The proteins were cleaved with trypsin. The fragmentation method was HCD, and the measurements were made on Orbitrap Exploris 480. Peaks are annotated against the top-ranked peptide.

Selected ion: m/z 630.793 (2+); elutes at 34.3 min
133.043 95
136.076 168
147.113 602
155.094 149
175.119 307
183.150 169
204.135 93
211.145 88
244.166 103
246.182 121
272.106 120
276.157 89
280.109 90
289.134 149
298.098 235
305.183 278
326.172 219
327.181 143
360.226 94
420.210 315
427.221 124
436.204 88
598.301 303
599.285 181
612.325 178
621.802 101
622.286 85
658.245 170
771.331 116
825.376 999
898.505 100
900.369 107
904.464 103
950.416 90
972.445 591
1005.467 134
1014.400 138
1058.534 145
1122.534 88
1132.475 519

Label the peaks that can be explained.
y1 at 175.119; y5 at 599.285; y7 at 825.376; y8 at 972.445; y9 at 1132.475; b2 at 289.134; b3 at 436.204; b2-NH3 at 272.106; C(cam) immonium at 133.043; Y immonium at 136.076

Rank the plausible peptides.
KC[Carbamidomethyl]FPESYSSR [highly likely, 90%]
Another precursor seems to contribute: HC[Carbamidomethyl]NM[Oxidation]VLENVK/2 at m/z 630.30, with y1 at 147.113; y2 at 246.182; b2 at 298.098; y3 at 360.226; b5 at 658.245; b6 at 771.331; b7 at 900.369; y9 at 1122.534